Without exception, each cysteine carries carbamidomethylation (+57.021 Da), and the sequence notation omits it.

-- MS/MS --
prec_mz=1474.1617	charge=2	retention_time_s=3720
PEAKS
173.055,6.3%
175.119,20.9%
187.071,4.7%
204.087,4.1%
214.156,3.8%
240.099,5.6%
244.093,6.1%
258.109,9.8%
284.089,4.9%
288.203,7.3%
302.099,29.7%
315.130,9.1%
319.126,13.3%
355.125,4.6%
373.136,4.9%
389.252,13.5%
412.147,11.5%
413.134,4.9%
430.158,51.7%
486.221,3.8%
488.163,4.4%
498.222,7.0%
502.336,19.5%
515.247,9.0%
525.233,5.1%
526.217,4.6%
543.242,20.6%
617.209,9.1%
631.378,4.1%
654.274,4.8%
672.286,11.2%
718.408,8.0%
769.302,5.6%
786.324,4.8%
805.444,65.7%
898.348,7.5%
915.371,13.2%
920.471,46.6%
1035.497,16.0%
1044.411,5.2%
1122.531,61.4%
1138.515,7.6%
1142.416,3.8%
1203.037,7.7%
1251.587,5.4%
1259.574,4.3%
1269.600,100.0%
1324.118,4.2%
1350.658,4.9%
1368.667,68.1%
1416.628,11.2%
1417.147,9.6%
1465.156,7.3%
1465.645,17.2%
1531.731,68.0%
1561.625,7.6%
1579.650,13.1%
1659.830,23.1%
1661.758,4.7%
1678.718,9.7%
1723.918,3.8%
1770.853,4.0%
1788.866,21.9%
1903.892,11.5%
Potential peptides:
* DGEQIENEEDEKYVFSDDSSELTIR (0.99)
Modifications: none
Elemental formula: C123H187N31O53
Calculated mass: 2946.2890 Da
Explained intensity: 93%
Bonds covered: 23 of 24
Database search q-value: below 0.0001
From protein: Neural cell adhesion molecule 1 (NCAM1, A0A6J2BRR0)
Residues: 250-274
Organism: Zalophus californianus
Observed mass: 2946.309 Da
Residues whose order the peaks leave open: D1-G2
Marked peaks:
175.119 y1
288.203 y2
389.252 y3
502.336 y4
631.378 y5
718.408 y6
805.444 y7
920.471 y8
1035.497 y9
1122.531 y10
1269.600 y11
1368.667 y12
1531.731 y13
1659.830 y14
1788.866 y15
1903.892 y16
1138.515 y19 2+
1203.037 y20 2+
1259.574 y21 2+
173.055 b2
302.099 b3
430.158 b4
543.242 b5
672.286 b6
786.324 b7
915.371 b8
1044.411 b9
1579.650 b13
1678.718 b14
1251.587 y11-H2O
1350.658 y12-H2O
1770.853 y15-H2O
284.089 b3-H2O
412.147 b4-H2O
413.134 b4-NH3
525.233 b5-H2O
526.217 b5-NH3
654.274 b6-H2O
769.302 b7-NH3
898.348 b8-NH3
1142.416 b10-NH3
1561.625 b13-H2O
515.247 a5
1465.156 prec-H2O 2+
1465.645 prec-NH3 2+
187.071 internal GE
240.099 internal EQ-H2O
244.093 internal EN
258.109 internal EQ
315.130 internal GEQ
355.125 internal ENE-H2O
373.136 internal ENE
486.221 internal IENE
488.163 internal NEED

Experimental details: This sample is of Zalophus californianus origin. Recorded for this sample: material: cerebrospinal fluid; setting: stranded animals in rehabilitation, collected post-mortem. Digest: trypsin. Mass spectrometer: Orbitrap Fusion Lumos.